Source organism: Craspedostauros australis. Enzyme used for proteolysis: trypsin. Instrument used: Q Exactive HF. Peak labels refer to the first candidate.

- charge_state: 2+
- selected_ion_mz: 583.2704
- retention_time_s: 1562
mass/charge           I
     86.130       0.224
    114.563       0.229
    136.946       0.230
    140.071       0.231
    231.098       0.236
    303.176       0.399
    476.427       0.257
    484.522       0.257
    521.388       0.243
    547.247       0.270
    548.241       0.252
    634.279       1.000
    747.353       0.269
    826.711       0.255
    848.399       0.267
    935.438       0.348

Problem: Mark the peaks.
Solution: 303.176 -> y2 +QR, 547.247 -> y4 +ED, 634.279 -> y5 +S, 747.353 -> y6 +I, 848.399 -> y7 +T, 935.438 -> y8 +S, 231.098 -> b2 +ET

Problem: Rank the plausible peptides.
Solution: ETSTISEDQR, 0.99

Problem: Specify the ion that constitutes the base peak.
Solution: The peak at m/z 634.279 is the ion y5, which here means the last 5 residues (SEDQR), charge 1+.

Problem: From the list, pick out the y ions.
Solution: y2, y4, y5, y6, y7 and y8.